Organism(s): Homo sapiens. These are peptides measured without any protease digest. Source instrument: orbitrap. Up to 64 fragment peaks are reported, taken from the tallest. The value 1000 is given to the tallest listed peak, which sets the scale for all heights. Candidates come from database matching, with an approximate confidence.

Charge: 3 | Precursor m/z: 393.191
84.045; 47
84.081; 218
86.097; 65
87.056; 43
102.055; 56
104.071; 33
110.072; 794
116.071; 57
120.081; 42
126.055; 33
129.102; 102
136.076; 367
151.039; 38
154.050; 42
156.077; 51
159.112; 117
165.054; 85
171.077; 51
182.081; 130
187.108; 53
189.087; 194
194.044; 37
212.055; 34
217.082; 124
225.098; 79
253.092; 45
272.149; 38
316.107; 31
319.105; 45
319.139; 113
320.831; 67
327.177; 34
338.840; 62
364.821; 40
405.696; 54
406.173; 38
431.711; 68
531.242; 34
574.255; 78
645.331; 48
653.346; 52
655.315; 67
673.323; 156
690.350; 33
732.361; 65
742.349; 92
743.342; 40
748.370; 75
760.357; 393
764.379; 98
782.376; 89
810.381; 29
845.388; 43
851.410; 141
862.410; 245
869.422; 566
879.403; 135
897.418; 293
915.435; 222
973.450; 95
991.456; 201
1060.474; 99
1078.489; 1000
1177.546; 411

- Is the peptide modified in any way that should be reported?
  No, none to report.

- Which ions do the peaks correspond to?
  182.08 [y1]; 319.14 [y2]; 406.17 [y3]; 748.37 [y6]; 862.41 [y7]; 431.71 [y7++]; 991.46 [y8]; 1078.49 [y9]; 187.11 [b2]; 673.32 [b6]; 845.39 [y7-NH3]; 973.45 [y8-H2O]; 1060.47 [y9-H2O]; 531.24 [y9-NH3++]; 655.32 [b6-H2O]; 159.11 [a2]; 645.33 [a6]; 189.09 [int SE-CO]; 217.08 [int SE]; 225.10 [int SH]; 84.05 [Imm-E-H2O]; 87.06 [Imm-N]; 102.06 [Imm-E]; 110.07 [Imm-H]; 136.08 [Imm-Y]

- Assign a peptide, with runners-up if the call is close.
  VSENSRVSHY, probability 0.99

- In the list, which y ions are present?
  y1, y2, y3, y6, y7, y8 and y9.

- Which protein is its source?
  Crk-like protein (CRKL, P46109), residues 52 to 61 (not unique: other genes encoding it, 1).

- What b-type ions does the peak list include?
  b2 and b6.

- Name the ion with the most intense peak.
  You are looking at y9 at m/z 1078.489, which corresponds to the last 9 residues (SENSRVSHY), charge 1+.